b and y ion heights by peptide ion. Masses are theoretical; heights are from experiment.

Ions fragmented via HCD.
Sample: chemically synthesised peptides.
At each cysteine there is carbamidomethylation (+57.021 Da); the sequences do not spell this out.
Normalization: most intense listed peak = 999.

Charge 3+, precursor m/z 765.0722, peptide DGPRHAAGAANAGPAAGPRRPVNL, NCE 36
    246.145 | 166 <y2>
    381.686 | 500 <b8 2+>
    417.204 | 832 <b9 2+>
    426.210 | 333 <b4>
    452.723 | 666 <b10 2+>
    509.744 | 999 <b11 2+>
    545.263 | 500 <b12 2+>
    573.774 | 666 <b13 2+>
    794.937 | 333 <y17 2+>
    830.456 | 666 <y18 2+>
    865.974 | 832 <y19 2+>
    904.438 | 166 <b10>
    934.504 | 832 <y20 2+>
    1146.540 | 166 <b13>

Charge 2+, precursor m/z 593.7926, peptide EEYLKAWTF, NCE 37
    166.086 | 999 <y1>
    259.092 | 300 <b2>
    267.134 | 400 <y2>
    422.156 | 150 <b3>
    453.213 | 60 <y3>
    652.345 | 140 <y5>
    734.372 | 80 <b6>
    765.429 | 100 <y6>

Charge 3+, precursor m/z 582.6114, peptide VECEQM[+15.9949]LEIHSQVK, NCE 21
    229.118 | 330 <b2>
    356.211 | 10 <y6 2+>
    389.149 | 60 <b3>
    420.732 | 10 <y7 2+>
    461.272 | 10 <y4>
    477.274 | 10 <y8 2+>
    518.192 | 10 <b4>
    550.792 | 40 <y9 2+>
    598.331 | 20 <y5>
    614.821 | 60 <y10 2+>
    679.343 | 160 <y11 2+>
    711.415 | 10 <y6>
    759.358 | 999 <y12 2+>
    823.879 | 170 <y13 2+>

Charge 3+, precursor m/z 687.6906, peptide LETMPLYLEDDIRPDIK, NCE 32
    147.113 | 100 <y1>
    243.134 | 529 <b2>
    260.197 | 350 <y2>
    344.182 | 390 <b3>
    371.235 | 40 <y6 2+>
    472.277 | 80 <y4>
    550.783 | 20 <y9 2+>
    607.325 | 50 <y10 2+>
    628.378 | 70 <y5>
    688.856 | 210 <y11 2+>
    741.462 | 200 <y6>
    793.925 | 999 <y13 2+>
    856.489 | 70 <y7>
    859.445 | 120 <y14 2+>
    909.969 | 100 <y15 2+>
    971.516 | 110 <y8>
    974.490 | 20 <y16 2+>
    1100.558 | 230 <y9>
    1213.642 | 220 <y10>
    1376.706 | 220 <y11>
    1489.790 | 50 <y12>
    1586.842 | 50 <y13>

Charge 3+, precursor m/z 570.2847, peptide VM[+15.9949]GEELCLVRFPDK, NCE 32
    147.113 | 280 <y1>
    247.111 | 190 <b2>
    262.140 | 50 <y2>
    304.133 | 30 <b3>
    331.685 | 10 <y5 2+>
    359.193 | 240 <y3>
    381.219 | 20 <y6 2+>
    433.175 | 20 <b4>
    437.761 | 20 <y7 2+>
    506.261 | 140 <y4>
    517.776 | 170 <y8 2+>
    562.218 | 30 <b5>
    574.318 | 210 <y9 2+>
    638.840 | 200 <y10 2+>
    662.362 | 290 <y5>
    675.302 | 20 <b6>
    703.361 | 90 <y11 2+>
    731.872 | 999 <y12 2+>
    761.430 | 260 <y6>
    805.389 | 310 <y13 2+>
    874.515 | 220 <y7>
    1034.545 | 320 <y8>
    1147.629 | 100 <y9>
    1276.672 | 50 <y10>

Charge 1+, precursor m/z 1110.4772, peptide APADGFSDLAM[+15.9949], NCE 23
    237.090 | 30 <y2>
    355.161 | 30 <b4>
    412.183 | 10 <b5>
    465.201 | 20 <y4>
    552.233 | 90 <y5>
    559.251 | 210 <b6>
    646.283 | 150 <b7>
    699.302 | 50 <y6>
    756.323 | 210 <y7>
    761.310 | 410 <b8>
    871.350 | 130 <y8>
    874.394 | 769 <b9>
    942.387 | 90 <y9>
    945.431 | 999 <b10>
    1039.440 | 100 <y10>

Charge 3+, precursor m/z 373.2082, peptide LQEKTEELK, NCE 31
    147.113 | 999 <y1>
    242.150 | 130 <b2>
    260.197 | 879 <y2>
    371.193 | 20 <b3>
    374.216 | 140 <y6 2+>
    389.239 | 180 <y3>
    438.737 | 30 <y7 2+>
    486.256 | 30 <b8 2+>
    518.282 | 260 <y4>
    619.330 | 739 <y5>
    747.425 | 230 <y6>
    858.420 | 50 <b7>
    876.467 | 50 <y7>

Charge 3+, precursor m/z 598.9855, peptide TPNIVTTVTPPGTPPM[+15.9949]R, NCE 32
    175.119 | 666 <y1>
    199.108 | 466 <b2>
    313.151 | 200 <b3>
    386.195 | 133 <y7 2+>
    419.207 | 200 <y3>
    434.721 | 533 <y8 2+>
    516.260 | 200 <y4>
    525.303 | 999 <b5>
    626.351 | 333 <b6>
    674.329 | 133 <y6>
    727.398 | 466 <b7>
    771.382 | 533 <y7>
    826.467 | 200 <b8>
    847.451 | 67 <y16 2+>
    868.435 | 200 <y8>
    927.515 | 133 <b9>

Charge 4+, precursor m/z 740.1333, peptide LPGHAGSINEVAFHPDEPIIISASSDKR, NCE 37
    169.096 | 60 <y4 3+>
    175.119 | 320 <y1>
    211.144 | 120 <b2>
    253.140 | 20 <y4 2+>
    268.166 | 40 <b3>
    296.656 | 40 <y5 2+>
    303.214 | 779 <y2>
    332.175 | 20 <y6 2+>
    375.691 | 70 <y7 2+>
    405.224 | 80 <b4>
    418.241 | 30 <y3>
    432.233 | 40 <y8 2+>
    476.262 | 100 <b5>
    488.746 | 100 <b10 2+>
    505.273 | 80 <y4>
    538.280 | 30 <b11 2+>
    591.285 | 20 <b17 3+>
    592.305 | 310 <y5>
    620.315 | 50 <b7>
    623.636 | 30 <b18 3+>
    647.333 | 20 <b13 2+>
    661.330 | 20 <b19 3+>
    663.342 | 300 <y6>
    715.862 | 140 <b14 2+>
    750.374 | 999 <y7>
    764.389 | 40 <b15 2+>
    821.902 | 170 <b16 2+>
    847.442 | 70 <b9>
    863.458 | 519 <y8>
    886.424 | 619 <b17 2+>
    934.950 | 240 <b18 2+>
    991.492 | 360 <b19 2+>
    1048.034 | 50 <b20 2+>
    1075.553 | 60 <b11>
    1146.590 | 80 <b12>
    1186.679 | 30 <y11>
    1293.659 | 110 <b13>
    1430.749 | 120 <y13>
    1527.801 | 40 <y14>